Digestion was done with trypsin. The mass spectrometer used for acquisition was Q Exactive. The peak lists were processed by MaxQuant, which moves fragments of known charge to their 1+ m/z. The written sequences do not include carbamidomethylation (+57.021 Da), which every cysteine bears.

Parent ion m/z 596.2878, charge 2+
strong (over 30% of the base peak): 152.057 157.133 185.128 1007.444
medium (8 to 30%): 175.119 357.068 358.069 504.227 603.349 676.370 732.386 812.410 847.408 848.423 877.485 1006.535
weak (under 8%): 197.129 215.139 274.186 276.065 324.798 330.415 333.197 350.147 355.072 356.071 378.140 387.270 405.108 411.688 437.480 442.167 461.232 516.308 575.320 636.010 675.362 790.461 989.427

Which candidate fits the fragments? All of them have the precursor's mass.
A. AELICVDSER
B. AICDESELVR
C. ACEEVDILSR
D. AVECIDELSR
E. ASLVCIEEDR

The answer is B.

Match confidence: confident
Fragment annotation:
157.133	a_2
175.119	y_1
185.128	b_2
274.186	y_2
276.065	int(CD)
387.270	y_3
405.108	int(CDE)
442.167	b_4-H2O
504.227	y_8^2+
516.308	y_4
603.349	y_5
732.386	y_6
847.408	y_7
989.427	y_8-H2O
1007.444	y_8